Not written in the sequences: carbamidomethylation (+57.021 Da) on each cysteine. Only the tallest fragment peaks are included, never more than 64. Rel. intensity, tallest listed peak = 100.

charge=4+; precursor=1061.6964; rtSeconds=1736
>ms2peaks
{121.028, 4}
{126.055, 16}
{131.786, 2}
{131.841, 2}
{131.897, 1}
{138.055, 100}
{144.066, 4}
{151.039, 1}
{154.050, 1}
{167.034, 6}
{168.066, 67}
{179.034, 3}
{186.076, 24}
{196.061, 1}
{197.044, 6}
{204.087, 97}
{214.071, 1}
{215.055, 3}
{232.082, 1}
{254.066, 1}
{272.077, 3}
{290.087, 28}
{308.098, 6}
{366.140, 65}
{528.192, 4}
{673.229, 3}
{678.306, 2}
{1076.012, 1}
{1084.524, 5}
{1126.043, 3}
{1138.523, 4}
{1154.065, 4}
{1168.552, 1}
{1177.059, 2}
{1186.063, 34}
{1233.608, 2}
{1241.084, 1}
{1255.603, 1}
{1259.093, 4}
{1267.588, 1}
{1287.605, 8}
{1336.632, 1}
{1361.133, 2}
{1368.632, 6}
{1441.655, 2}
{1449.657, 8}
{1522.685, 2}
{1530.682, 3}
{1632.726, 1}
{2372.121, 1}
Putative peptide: none found
Neutral mass: 4242.756 Da

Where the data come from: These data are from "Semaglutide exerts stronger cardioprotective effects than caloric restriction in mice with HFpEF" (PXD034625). The sample under study is from Mus musculus. The sample: material: blood plasma. Peptides were generated by digestion with trypsin. How were the ions fragmented? By HCD.